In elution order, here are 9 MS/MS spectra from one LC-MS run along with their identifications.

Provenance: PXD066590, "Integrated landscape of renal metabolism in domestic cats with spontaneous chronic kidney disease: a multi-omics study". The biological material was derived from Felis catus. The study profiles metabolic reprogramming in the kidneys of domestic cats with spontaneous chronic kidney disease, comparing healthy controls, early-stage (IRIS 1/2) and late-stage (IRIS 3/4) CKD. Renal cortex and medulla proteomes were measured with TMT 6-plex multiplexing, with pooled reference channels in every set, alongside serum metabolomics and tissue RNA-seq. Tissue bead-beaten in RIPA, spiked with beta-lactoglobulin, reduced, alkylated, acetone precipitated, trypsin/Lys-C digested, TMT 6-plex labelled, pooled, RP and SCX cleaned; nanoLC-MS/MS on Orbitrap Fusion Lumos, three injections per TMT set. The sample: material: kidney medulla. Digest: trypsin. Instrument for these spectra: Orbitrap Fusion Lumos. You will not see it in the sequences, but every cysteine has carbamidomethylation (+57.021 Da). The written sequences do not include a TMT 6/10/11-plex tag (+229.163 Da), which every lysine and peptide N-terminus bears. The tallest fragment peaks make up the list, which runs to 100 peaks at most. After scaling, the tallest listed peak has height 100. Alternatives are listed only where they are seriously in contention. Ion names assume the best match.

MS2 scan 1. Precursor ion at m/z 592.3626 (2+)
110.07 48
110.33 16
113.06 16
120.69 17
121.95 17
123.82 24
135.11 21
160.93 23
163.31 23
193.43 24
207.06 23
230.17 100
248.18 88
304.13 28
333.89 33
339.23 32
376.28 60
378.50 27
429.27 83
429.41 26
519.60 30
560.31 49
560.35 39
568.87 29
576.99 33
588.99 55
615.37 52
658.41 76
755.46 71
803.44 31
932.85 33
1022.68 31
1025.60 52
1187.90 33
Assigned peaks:
376.28,y1 +K
658.41,y4 +PGQ
755.46,y5 +P
429.27,b3 +GAA
230.17,cleaved tag
Sequences that fit:
* GAAPPGQK (90%)

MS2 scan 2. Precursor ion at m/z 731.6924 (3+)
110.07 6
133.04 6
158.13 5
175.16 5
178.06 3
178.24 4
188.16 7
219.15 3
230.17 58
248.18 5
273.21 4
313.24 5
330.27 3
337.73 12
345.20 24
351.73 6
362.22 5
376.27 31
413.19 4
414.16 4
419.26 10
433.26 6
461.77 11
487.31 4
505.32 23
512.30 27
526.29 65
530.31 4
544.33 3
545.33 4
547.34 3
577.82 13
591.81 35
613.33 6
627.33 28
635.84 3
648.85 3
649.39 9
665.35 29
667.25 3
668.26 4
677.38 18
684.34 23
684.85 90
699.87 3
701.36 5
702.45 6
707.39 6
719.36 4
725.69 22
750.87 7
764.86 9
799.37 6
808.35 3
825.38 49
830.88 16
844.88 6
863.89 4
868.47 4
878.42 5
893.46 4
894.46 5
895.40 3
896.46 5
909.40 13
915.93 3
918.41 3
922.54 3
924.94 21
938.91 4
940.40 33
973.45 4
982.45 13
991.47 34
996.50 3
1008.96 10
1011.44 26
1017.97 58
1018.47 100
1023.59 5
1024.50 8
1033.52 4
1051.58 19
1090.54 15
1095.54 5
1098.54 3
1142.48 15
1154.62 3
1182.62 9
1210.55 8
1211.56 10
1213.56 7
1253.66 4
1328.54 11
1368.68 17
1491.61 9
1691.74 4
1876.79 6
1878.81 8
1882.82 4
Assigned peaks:
376.27,y1 +K
505.32,y2 +E
665.35,y3 +C
825.38,y4 +C
413.19,y4^2+
940.40,y5 +D
1011.44,y6 +A
1142.48,y7 +M
1328.54,y9 +GE
1491.61,y10 +Y
924.94,y11^2+ +K
345.20,b1 +D
702.45,b2 +K
351.73,b2^2+
433.26,b3^2+ +Y
922.54,b4 +G
461.77,b4^2+
1051.58,b5 +E
526.29,b5^2+
1182.62,b6 +M
591.81,b6^2+
1253.66,b7 +A
627.33,b7^2+
1368.68,b8 +D
684.85,b8^2+
764.86,b9^2+ +C
844.88,b10^2+ +C
909.40,b11^2+ +E
487.31,y2-18
808.35,y4-17
915.93,y11-18^2+
1023.59,a5
1154.62,a6
725.69,precursor-18^3+
707.39,int. KYGE
133.04,imm C(cam)
230.17,cleaved tag
Sequences that fit:
* DKYGEMADCCEK (99%)

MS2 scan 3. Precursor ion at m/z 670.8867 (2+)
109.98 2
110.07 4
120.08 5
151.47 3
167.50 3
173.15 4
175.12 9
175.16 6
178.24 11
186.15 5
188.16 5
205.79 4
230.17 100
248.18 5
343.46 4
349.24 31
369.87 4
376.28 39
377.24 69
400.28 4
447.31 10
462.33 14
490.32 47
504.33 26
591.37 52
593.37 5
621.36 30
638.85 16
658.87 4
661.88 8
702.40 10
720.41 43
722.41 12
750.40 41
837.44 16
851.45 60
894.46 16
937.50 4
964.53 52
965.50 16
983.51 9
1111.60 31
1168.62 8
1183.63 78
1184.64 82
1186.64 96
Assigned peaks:
376.28,y1 +K
447.31,y2 +A
504.33,y3 +G
591.37,y4 +S
720.41,y5 +E
851.45,y6 +M
964.53,y7 +I
377.24,b1 +F
490.32,b2 +I
621.36,b3 +M
750.40,b4 +E
837.44,b5 +S
894.46,b6 +G
965.50,b7 +A
702.40,y5-18
349.24,a1
462.33,a2
593.37,a3
722.41,a4
937.50,a7
661.88,precursor-18^2+
120.08,imm F
230.17,cleaved tag
Sequences that fit:
* FIMESGAK (99%)

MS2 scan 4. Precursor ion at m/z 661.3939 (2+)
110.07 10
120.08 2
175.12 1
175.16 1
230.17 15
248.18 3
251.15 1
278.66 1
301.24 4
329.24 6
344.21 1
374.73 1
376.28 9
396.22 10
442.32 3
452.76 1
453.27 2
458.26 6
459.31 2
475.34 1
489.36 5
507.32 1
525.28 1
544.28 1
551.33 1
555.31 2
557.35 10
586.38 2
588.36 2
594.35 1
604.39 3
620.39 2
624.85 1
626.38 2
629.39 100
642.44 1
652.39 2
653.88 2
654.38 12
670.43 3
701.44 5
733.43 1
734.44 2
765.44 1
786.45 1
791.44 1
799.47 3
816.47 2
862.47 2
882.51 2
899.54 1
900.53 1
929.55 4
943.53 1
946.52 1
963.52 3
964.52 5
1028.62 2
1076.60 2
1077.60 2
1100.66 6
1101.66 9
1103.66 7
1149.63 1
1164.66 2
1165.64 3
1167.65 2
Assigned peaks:
376.28,y1 +K
765.44,y4 +LEM[Oxidation]
329.24,b1 +V
442.32,b2 +L
557.35,b3 +D
670.43,b4 +L
799.47,b5 +E
946.52,b6 +M[Oxidation]
459.31,y2-64
588.36,y3-64
701.44,y4-64
816.47,y5-64
929.55,y6-64
882.51,b6-64
301.24,a1
642.44,a4
629.39,precursor-64^2+
652.39,precursor-18^2+
230.17,cleaved tag
Sequences that fit:
* VLDLEM[Oxidation]K (90%)
Apparently also in the isolation window: NNPVHLITEEDLK, charge 3, m/z 660.71; its peaks: b2 458.26, y2 489.36, b3 555.31, y3 604.39, b4 654.38, y4 733.43, b5 791.44, y5 862.47, y6 963.52, y7 1076.60

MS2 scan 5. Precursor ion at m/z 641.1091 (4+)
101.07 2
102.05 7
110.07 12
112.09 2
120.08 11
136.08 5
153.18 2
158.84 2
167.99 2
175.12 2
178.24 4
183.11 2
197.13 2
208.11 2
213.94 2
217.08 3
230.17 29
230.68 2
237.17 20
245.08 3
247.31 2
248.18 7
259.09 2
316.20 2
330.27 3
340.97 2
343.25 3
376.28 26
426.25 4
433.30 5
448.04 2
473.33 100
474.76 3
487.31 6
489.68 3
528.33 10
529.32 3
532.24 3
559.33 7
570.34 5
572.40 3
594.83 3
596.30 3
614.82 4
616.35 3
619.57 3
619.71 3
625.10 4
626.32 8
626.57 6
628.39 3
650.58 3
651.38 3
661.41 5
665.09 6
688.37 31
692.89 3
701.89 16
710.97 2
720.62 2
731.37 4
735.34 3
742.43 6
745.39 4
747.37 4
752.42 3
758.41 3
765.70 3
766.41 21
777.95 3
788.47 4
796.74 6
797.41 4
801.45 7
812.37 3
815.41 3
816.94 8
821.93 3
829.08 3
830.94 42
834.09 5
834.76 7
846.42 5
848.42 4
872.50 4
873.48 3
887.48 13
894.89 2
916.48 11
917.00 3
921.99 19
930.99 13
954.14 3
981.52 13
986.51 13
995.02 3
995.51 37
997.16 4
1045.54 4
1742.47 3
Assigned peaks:
376.28,y1 +K
473.33,y2 +P
237.17,y2^2+
572.40,y3 +V
788.47,y5 +SE
559.33,b3 +SLE
688.37,b4 +E
801.45,b5 +I
916.48,b6 +D
701.89,b8^2+ +EK
766.41,b9^2+ +E
830.94,b10^2+ +E
887.48,b11^2+ +L
930.99,b12^2+ +S
995.51,b13^2+ +E
692.89,b8-18^2+
821.93,b10-18^2+
921.99,b12-18^2+
986.51,b13-18^2+
197.13,int. VP
217.08,int. SE
245.08,int. DE
259.09,int. EE
487.31,int. EK
616.35,int. EKE
731.37,int. DEKE
745.39,int. EKEE
102.05,imm E
230.17,cleaved tag
Sequences that fit:
* SLEEIDEKEELSEVPK (99%)

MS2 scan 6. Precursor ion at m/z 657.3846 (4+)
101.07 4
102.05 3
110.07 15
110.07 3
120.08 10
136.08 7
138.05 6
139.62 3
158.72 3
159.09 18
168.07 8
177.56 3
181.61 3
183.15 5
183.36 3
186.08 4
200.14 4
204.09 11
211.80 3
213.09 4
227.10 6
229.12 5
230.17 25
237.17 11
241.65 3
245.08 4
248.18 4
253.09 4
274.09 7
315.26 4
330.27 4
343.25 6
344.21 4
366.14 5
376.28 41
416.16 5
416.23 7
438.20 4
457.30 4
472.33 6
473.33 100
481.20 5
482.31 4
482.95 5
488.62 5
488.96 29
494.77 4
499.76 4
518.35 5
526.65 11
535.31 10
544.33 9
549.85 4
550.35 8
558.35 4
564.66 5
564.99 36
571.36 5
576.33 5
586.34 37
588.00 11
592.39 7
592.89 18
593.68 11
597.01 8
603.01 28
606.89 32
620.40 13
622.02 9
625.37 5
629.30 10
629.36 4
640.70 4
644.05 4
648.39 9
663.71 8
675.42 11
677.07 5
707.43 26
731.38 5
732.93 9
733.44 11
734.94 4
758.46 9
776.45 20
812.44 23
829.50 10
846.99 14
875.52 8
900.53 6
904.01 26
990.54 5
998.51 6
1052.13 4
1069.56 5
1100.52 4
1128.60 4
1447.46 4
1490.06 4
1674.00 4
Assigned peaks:
376.28,y1 +K
473.33,y2 +P
237.17,y2^2+
620.40,y3 +F
707.43,y4 +S
343.25,b1 +I
571.36,b3 +ID
550.35,b6^2+ +KNG
606.89,b7^2+ +I
675.42,b8^2+ +H
732.93,b9^2+ +D
488.96,b9^3+
526.65,b10^3+ +L
846.99,b11^2+ +D
564.99,b11^3+
904.01,b12^2+ +N
603.01,b12^3+
640.70,b13^3+ +I
315.26,a1
229.12,int. ID
253.09,int. HD
481.20,int. HDLD
110.07,imm H
120.08,imm F
230.17,cleaved tag
733.44,b9^2+ iso1
Sequences that fit:
* IIDKNGIHDLDNISFPK (99%)

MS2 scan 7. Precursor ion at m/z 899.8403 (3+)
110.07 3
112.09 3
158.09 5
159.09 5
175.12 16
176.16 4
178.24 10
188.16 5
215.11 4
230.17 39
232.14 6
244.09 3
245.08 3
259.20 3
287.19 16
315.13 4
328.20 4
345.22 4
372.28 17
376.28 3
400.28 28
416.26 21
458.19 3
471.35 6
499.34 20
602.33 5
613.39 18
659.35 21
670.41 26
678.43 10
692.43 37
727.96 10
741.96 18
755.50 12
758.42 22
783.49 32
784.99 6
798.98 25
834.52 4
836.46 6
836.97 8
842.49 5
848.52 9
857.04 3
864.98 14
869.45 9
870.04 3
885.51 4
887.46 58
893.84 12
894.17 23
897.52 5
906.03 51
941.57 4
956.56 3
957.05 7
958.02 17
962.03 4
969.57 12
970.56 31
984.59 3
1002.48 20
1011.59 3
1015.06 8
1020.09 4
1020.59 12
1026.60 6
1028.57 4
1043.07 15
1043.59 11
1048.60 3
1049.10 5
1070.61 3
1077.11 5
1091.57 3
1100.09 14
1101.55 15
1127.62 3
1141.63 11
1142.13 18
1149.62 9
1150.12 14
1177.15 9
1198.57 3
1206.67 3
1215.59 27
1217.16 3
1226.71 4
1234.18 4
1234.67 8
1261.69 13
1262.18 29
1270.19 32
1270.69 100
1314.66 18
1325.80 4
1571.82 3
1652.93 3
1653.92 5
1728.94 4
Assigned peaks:
175.12,y1 +R
232.14,y2 +G
345.22,y3 +L
416.26,y4 +A
602.33,y6 +GE
659.35,y7 +G
758.42,y8 +V
887.46,y9 +E
1002.48,y10 +D
1101.55,y11 +V
1215.59,y12 +N
1314.66,y13 +V
836.46,y14^2+ +K
1728.94,y15 +G
864.98,y15^2+
958.02,y16^2+ +W
1043.07,y18^2+ +GL
1100.09,y19^2+ +N
1149.62,y20^2+ +V
287.19,b1 +G
400.28,b2 +L
499.34,b3 +V
613.39,b4 +N
670.41,b5 +G
783.49,b6 +L
969.57,b7 +W
1026.60,b8 +G
692.43,b9^2+ +K
741.96,b10^2+ +V
798.98,b11^2+ +N
848.52,b12^2+ +V
906.03,b13^2+ +D
970.56,b14^2+ +E
1020.09,b15^2+ +V
1048.60,b16^2+ +G
1077.11,b17^2+ +G
1141.63,b18^2+ +E
1177.15,b19^2+ +A
158.09,y1-17
215.11,y2-17
328.20,y3-17
869.45,y9-18
1198.57,y12-17
1653.92,y14-18
1091.57,y19-17^2+
897.52,b13-17^2+
962.03,b14-17^2+
259.20,a1
372.28,a2
471.35,a3
755.50,a6
941.57,a7
893.84,precursor-18^3+
894.17,precursor-17^3+
244.09,int. GGE
245.08,int. DE
315.13,int. GGEA
458.19,int. NVDE
112.09,imm R-17
159.09,imm W
230.17,cleaved tag
836.97,y14^2+ iso1
1049.10,b16^2+ iso1
1142.13,b18^2+ iso1
1150.12,y20^2+ iso1
Sequences that fit:
* GLVNGLWGKVNVDEVGGEALGR (99%)

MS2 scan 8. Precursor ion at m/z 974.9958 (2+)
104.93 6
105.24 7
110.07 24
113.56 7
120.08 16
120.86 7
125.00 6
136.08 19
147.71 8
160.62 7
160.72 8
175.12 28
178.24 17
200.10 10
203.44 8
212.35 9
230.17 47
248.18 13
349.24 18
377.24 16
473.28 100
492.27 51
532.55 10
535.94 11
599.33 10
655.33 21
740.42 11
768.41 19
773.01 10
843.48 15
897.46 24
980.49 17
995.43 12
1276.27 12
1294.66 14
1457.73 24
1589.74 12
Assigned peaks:
175.12,y1 +R
473.28,y4 +GIQ
1294.66,y11
1457.73,y12 +Y
377.24,b1 +F
492.27,b2 +D
655.33,b3 +Y
768.41,b4 +I
897.46,b5 +E
980.49,b6-18
349.24,a1
740.42,a4
120.08,imm F
136.08,imm Y
230.17,cleaved tag
Sequences that fit:
* FDYIETVTYDGIQR (99%)

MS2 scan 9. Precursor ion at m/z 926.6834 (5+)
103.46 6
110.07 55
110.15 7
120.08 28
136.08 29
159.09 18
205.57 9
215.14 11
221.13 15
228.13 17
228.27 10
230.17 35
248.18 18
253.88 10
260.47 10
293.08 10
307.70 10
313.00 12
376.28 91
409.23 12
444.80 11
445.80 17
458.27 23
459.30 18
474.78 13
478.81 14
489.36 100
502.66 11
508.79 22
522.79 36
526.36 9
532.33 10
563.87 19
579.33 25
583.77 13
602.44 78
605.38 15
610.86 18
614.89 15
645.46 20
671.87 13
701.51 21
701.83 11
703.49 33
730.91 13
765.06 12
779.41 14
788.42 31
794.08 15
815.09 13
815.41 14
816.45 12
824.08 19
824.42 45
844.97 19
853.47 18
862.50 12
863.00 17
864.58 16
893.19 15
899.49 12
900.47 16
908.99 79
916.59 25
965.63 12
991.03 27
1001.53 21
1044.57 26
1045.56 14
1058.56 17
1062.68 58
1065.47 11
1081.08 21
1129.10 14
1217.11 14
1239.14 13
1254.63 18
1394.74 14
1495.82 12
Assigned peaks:
376.28,y1 +K
489.36,y2 +L
602.44,y3 +L
701.51,y4 +V
864.58,y5 +Y
965.63,y6 +T
1062.68,y7 +P
853.47,y12^2+
307.70,b3^2+ +REV
816.45,b5 +AM
458.27,b6^2+ +V
1044.57,b7 +E
522.79,b7^2+
579.33,b8^2+ +L
730.91,b11^2+ +TTT
908.99,b14^2+ +NLE
1058.56,b16^2+ +WL
824.08,b19^3+ +HGC
671.87,b10-17^2+
779.41,b12-17^2+
900.47,b14-17^2+
215.14,int. LT
228.13,int. NL
110.07,imm H
120.08,imm F
136.08,imm Y
159.09,imm W
230.17,cleaved tag
824.42,b19^3+ iso1
Sequences that fit:
* REVAMVELTTTNLEWLHGCPPPYHTFEEPTYVLLK (99%)